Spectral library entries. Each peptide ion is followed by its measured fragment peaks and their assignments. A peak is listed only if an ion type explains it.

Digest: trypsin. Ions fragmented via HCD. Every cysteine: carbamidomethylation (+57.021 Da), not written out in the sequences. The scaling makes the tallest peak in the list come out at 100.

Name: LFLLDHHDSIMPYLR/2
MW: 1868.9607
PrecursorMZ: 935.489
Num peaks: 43
136.075 23 Imm-Y
158.092 8 y1-NH3
173.128 5 int SI-CO
175.119 50 y1
199.180 8 int LL-CO
201.123 8 int SI
225.098 10 int DH-CO
227.175 7 int LL
229.118 4 int LD
233.129 13 int PY-CO
233.164 72 a2
253.092 28 int DH
261.124 12 int PY
261.159 100 b2
271.176 10 y2-NH3
275.124 15 int HH
288.202 10 y2
342.201 11 int LLD
366.175 10 int LDH
374.204 5 int PYL
374.244 18 b3
390.150 8 int DHH
451.266 6 y3
453.209 5 int HDSI
479.261 4 int LLDH
531.292 17 y4-NH3
548.318 38 y4
566.285 17 y9++
634.811 11 y10++
662.333 4 y5-NH3
679.360 19 y5
711.422 8 a6
739.410 8 b6
792.444 10 y6
879.472 57 y7
991.493 5 b8
994.499 49 y8
1078.529 4 b9
1131.560 49 y9
1268.618 21 y10
1322.656 5 b11
1383.645 14 y11
1496.728 8 y12
ID confidence: firm, 98%

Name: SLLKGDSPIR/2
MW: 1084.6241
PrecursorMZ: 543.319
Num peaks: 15
84.081 100 Imm-K-NH3
86.097 55 Imm-L/I
88.040 2 Imm-D
101.107 8 Imm-K
112.087 2 Imm-R-NH3
158.092 2 y1-NH3
173.128 20 a2
175.119 11 y1
201.123 16 b2
314.207 2 b3
455.261 2 y4-NH3
472.286 3 y4
701.392 9 b7
772.434 9 y7
885.519 3 y8
ID confidence: good, 95%